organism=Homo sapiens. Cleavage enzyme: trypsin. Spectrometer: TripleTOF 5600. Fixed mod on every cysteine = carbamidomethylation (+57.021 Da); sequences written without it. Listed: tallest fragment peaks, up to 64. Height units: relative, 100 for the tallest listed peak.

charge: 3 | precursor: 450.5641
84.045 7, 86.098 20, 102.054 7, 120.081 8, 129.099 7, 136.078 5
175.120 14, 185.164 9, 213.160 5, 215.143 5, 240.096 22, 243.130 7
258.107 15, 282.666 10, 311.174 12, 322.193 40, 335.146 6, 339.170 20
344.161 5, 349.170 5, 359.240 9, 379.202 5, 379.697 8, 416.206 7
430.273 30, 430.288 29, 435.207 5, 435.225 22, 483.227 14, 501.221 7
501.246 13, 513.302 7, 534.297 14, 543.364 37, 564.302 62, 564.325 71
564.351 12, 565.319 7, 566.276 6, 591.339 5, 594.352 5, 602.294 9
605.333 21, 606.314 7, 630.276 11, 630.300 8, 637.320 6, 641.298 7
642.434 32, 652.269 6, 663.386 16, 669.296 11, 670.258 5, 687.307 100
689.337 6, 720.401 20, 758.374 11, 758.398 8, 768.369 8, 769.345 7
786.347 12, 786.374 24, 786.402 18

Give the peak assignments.
175.12 [y1 +R]; 322.19 [y2 +F]; 564.33 [y4 +IE]; 663.39 [y5 +V]; 720.40 [y6 +G]; 501.25 [b4]; 630.28 [b5 +E]; 687.31 [b6 +G]; 344.16 [b6^2]; 786.37 [b7 +V]; 483.23 [b4-H2O]; 669.30 [b6-H2O]; 335.15 [b6-H2O^2]; 768.37 [b7-H2O]; 769.35 [b7-NH3]; 102.05 [a1]; 602.29 [a5]; 185.16 [int VI-CO]; 213.16 [int VI]; 84.05 [immonium E-H2O]; 86.10 [immonium L/I]; 120.08 [immonium F]

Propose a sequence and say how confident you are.
ERTNEGVIEFR
Confidence in the match: 0.99

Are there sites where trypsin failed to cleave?
The sequence shows 1: after R2.

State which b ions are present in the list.
b4, b5, b6 and b7.

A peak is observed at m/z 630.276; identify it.
m/z 630.276 is b5: the first 5 residues (ERTNE), charge 1+.

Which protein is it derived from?
Serine/arginine-rich splicing factor 6 (SRSF6, Q13247), residues 144 to 154.